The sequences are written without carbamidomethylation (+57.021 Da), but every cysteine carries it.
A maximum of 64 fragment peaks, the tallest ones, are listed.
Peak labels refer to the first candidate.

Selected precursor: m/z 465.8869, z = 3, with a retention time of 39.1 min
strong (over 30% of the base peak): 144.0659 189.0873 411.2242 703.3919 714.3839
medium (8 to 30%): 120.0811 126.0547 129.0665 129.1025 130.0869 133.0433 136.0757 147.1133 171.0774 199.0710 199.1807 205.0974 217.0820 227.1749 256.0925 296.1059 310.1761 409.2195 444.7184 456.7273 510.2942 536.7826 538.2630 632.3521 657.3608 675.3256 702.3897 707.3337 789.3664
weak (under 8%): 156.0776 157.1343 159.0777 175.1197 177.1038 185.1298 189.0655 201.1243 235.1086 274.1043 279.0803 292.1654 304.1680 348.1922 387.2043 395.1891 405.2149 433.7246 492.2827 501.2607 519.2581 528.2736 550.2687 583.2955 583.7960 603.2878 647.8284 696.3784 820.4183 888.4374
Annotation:
- 120.0811: immonium F
- 133.0433: a1
- 136.0757: immonium Y
- 175.1197: y1
- 296.1059: a2
- 395.1891: y6²⁺
- 409.2195: y3
- 444.7184: y7²⁺
- 501.2607: y8²⁺
- 528.2736: y9-NH3²⁺
- 536.7826: y9²⁺
- 538.2630: y4
- 675.3256: y5
- 789.3664: y6
- 888.4374: y7
Matches:
* CYALVNHEFSR, 0.99
Modifications: only the fixed ones
Elemental formula: C61H90N18O18S
Theoretical neutral mass: 1394.6401 Da
Error: -0.9 ppm
From protein: Beta-galactosidase A (lacA, Q2UCU3)
Residues: 315-325
Observed mass: 1394.639 Da
Probably mixed in: DTGFVTYK/2 at m/z 465.73, with y1 147.1133, b2 217.0820, b3 274.1043, y2 310.1761, y3 411.2242, y4 510.2942, y5 657.3608, y6 714.3839

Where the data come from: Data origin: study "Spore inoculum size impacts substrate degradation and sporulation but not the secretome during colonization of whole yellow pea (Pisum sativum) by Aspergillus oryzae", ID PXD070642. The study's record names Lathyrus oleraceus and Aspergillus oryzae RIB40. Sample details: material: aqueous extract of colonized pea; time: 7 days; medium: whole yellow pea (solid-state fermentation). enzyme=trypsin. The spectra were recorded on Orbitrap Exploris 480.